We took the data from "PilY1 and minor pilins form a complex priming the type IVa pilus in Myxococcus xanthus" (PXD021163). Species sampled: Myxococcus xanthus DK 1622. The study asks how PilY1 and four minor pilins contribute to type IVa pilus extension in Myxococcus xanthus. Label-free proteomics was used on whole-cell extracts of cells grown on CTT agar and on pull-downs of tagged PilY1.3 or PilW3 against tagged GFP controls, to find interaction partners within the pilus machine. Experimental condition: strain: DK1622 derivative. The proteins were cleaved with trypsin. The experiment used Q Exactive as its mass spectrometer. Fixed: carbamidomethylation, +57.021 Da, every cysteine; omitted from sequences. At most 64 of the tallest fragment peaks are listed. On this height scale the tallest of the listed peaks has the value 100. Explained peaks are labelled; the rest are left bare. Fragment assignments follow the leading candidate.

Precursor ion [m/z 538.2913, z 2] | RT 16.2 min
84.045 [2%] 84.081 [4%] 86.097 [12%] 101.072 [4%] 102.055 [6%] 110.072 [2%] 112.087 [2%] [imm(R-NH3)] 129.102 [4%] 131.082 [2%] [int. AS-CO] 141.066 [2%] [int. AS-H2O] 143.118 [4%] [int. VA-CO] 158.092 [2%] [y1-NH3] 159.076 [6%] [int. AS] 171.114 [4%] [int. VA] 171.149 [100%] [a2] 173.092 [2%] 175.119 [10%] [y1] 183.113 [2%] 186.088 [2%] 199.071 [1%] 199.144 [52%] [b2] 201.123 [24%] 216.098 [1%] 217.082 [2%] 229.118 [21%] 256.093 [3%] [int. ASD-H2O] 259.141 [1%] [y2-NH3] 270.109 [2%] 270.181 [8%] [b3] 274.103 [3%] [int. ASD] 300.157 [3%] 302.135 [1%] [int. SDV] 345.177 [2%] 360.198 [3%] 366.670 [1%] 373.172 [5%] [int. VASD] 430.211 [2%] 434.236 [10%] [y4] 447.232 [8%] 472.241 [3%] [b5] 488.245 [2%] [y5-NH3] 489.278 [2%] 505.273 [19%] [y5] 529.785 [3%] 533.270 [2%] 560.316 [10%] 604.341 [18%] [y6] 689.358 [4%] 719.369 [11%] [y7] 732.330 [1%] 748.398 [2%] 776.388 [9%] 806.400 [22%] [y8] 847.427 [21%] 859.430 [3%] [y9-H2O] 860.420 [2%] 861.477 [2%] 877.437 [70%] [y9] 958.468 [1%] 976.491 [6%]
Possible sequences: {"VVASDVAGTTR": "99%"}
Modified residues: none
Elemental formula: C44H78N14O17
Monoisotopic mass: 1074.5669 Da
Explained intensity: 67%
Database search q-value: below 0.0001
Source protein: GTPase Der (der, Q1D5X5)
Position in protein: 208-218
Measured neutral mass: 1074.568 Da
Residues the ladder does not order: G8-T10
Another precursor seems to contribute: QSLSTAGGTVR, charge 2, m/z 538.79; its peaks: 216.10: b2, 489.28: y5, 560.32: y6, 748.40: y8, 861.48: y9